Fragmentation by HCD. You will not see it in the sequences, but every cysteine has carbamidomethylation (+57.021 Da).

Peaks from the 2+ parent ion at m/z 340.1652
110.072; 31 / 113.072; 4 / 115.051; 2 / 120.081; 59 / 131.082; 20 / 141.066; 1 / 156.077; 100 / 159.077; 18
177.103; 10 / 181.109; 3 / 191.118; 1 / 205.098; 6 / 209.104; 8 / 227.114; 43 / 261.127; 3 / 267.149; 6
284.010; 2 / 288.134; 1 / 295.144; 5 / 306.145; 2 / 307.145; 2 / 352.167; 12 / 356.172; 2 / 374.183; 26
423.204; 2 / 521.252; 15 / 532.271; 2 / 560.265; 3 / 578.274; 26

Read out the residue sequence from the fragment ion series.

The precursor at m/z 340.1652, charge 2+, has a neutral mass of 678.316 Da.

y ladder from the C-terminus, baseline water + proton = 19.018:
y1 156.077: +137.059 = H
y2 227.114: +71.037 = A
y3 374.183: +147.069 = F
y4 521.252: +147.069 = F
y5 578.274: +57.022 = G
From the last y ion to the whole peptide (MH+): 101.05 = T

b ladder, starting at 1.007 for a proton, read from the N-terminus:
b2 159.077: +158.070 = tentatively A + S, or G + T, order unknown
b3 306.145: +147.068 = F
Taking water and the last b ion from MH+ leaves 355.17 = a gap that this step does not resolve

The peptide matched here is TGFFAH; its mass is calculated as 678.313 Da.

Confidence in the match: secure, 98%
Interpreted peaks:
* 110.072 = Imm-H
* 120.081 = Imm-F
* 131.082 = a2
* 141.066 = b2-H2O
* 156.077 = y1
* 159.077 = b2
* 177.103 = internal GF-CO
* 205.098 = internal GF
* 209.104 = y2-H2O
* 227.114 = y2
* 261.127 = y4++
* 267.149 = internal FF-CO
* 288.134 = b3-H2O
* 295.144 = internal FF
* 306.145 = b3
* 352.167 = internal GFF
* 356.172 = y3-H2O
* 374.183 = y3
* 423.204 = internal GFFA
* 521.252 = y4
* 578.274 = y5